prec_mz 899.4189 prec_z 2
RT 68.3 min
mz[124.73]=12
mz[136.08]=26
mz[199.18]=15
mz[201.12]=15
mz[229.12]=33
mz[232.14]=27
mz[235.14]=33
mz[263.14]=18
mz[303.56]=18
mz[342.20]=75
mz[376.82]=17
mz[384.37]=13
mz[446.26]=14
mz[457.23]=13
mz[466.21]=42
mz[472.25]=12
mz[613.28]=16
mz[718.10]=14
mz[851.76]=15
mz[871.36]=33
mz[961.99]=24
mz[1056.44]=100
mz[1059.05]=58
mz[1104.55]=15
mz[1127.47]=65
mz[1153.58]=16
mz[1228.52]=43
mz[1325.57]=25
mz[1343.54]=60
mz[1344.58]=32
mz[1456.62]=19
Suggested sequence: LDILDTAGQEEFGAM[+31.9898]R - 0.85; alternatively another sequence or form - 0.15
Modified residues: dioxidation on M15 | Precursor mass error: -1.0 ppm | Intensity explained: 56% | Bond coverage: 9 of 15 | Stretches of unproven order: L1-D2, G8-Q9, G13-R16
Labelled peaks:
mz[124.73]=12 none
mz[136.08]=26 none
mz[199.18]=15 none
mz[201.12]=15 a2
mz[229.12]=33 b2
mz[232.14]=27 none
mz[235.14]=33 none
mz[263.14]=18 none
mz[303.56]=18 none
mz[342.20]=75 b3
mz[376.82]=17 none
mz[384.37]=13 none
mz[446.26]=14 none
mz[457.23]=13 internal-DILD
mz[466.21]=42 y4
mz[472.25]=12 none
mz[613.28]=16 y5
mz[718.10]=14 none
mz[851.76]=15 none
mz[871.36]=33 y7
mz[961.99]=24 none
mz[1056.44]=100 y9
mz[1059.05]=58 none
mz[1104.55]=15 none
mz[1127.47]=65 y10
mz[1153.58]=16 none
mz[1228.52]=43 y11
mz[1325.57]=25 none
mz[1343.54]=60 y12
mz[1344.58]=32 none
mz[1456.62]=19 y13

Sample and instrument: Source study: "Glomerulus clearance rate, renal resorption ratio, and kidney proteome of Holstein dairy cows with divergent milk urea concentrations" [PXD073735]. This sample is of Bos taurus origin. The protease here was trypsin. Acquired on Q Exactive HF.